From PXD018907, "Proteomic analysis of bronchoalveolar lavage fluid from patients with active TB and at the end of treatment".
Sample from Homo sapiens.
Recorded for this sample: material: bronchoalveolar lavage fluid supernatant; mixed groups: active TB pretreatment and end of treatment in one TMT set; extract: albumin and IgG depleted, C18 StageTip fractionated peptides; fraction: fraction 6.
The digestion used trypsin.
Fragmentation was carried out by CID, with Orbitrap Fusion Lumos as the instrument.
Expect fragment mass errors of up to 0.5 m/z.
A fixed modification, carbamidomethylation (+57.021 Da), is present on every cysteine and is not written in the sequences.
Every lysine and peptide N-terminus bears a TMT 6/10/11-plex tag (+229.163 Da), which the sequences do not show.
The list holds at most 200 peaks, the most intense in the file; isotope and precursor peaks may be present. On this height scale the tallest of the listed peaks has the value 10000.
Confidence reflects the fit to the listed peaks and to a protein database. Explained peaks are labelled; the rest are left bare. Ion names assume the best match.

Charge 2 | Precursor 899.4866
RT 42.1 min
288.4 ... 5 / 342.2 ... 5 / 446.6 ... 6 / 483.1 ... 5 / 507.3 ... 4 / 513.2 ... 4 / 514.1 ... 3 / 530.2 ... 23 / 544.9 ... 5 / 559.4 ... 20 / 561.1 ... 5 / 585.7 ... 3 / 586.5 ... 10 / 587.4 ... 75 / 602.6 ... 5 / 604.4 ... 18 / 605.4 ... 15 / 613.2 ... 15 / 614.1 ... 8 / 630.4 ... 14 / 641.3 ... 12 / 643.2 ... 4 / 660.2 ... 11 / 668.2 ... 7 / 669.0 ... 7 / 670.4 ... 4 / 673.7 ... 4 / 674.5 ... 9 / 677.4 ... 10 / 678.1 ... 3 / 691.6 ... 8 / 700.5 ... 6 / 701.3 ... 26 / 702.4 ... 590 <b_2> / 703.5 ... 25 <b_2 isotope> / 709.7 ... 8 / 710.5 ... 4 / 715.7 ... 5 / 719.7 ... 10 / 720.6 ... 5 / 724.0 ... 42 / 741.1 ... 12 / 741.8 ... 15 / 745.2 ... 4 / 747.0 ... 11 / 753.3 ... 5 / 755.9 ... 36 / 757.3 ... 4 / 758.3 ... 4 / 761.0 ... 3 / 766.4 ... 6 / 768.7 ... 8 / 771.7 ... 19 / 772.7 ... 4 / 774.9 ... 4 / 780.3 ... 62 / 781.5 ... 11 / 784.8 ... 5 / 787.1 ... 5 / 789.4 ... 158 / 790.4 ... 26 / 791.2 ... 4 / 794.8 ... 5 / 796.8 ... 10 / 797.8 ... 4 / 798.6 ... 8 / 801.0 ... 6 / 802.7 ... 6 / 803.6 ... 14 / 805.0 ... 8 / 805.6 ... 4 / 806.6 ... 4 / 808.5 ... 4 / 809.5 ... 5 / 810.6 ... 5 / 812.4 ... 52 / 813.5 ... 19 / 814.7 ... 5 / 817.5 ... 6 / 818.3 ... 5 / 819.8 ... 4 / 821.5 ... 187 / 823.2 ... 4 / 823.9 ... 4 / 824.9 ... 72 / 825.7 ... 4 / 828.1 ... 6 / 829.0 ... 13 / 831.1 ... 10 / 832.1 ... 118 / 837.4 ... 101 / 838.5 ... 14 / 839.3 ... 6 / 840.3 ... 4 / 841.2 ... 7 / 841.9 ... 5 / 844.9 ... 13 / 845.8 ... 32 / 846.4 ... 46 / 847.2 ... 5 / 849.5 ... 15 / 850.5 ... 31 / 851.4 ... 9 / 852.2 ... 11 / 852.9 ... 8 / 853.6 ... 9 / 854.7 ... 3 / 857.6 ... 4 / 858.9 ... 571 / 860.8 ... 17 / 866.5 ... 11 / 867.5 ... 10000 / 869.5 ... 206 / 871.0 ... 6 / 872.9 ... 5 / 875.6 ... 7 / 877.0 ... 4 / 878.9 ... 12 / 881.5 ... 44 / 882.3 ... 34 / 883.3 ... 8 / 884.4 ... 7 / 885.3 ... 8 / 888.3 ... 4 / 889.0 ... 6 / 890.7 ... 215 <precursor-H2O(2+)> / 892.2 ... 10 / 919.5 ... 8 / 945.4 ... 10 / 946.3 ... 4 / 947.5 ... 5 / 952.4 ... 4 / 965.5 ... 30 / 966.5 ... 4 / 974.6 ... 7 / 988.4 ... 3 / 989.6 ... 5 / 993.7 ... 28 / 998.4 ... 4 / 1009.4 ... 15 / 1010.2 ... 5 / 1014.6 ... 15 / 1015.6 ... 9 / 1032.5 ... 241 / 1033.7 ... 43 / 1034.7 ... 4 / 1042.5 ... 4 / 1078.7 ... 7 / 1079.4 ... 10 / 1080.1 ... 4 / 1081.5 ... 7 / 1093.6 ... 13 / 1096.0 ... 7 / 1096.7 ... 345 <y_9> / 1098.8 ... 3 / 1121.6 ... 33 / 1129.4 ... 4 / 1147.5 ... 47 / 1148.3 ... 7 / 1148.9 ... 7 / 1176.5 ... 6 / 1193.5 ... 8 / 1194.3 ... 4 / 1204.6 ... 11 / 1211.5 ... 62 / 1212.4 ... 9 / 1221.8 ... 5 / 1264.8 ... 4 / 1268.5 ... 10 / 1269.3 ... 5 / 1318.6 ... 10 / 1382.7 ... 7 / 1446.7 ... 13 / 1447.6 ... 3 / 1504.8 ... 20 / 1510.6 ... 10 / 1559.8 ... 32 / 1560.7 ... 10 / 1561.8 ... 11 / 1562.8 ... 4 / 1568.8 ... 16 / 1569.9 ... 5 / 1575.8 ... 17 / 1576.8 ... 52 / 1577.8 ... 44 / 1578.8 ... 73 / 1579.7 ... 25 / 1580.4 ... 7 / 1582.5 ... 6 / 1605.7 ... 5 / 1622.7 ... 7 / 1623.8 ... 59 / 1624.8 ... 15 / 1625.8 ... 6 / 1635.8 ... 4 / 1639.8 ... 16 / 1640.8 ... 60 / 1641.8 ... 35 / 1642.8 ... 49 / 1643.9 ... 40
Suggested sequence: KDSGFQM[Oxidation]NQLR (60%)
Precursor neutral mass: 1796.959 Da